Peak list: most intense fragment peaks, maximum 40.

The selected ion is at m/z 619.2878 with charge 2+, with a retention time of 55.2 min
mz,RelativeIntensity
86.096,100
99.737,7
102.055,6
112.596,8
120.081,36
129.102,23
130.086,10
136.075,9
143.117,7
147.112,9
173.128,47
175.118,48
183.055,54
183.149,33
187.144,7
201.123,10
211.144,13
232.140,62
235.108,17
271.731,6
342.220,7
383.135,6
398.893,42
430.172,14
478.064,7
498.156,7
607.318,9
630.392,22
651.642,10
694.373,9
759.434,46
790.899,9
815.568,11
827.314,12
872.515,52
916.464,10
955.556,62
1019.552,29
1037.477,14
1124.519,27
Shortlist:
1. SIPLSIEDC[+47.9847]GR - 0.90
Mods: trioxidation on C9 | Molecular formula: C49H84N14O21S | Matched intensity: 32% | Bonds covered: 6 of 10 | Source protein: Spectrin alpha chain (A0A5K4F8H0) | Position in protein: 277-287 | Protein's organism: Schistosoma mansoni | Measured neutral mass: 1236.561 Da
Fragment annotation:
86.096: L/I immonium
102.055: E immonium
173.128: a2
175.118: y1
201.123: b2
232.140: y2
383.135: y3
498.156: y4
827.314: y7

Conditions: Source species: Schistosoma mansoni. Proteins were subjected to digestion with trypsin. Spectrometer: Q Exactive HF.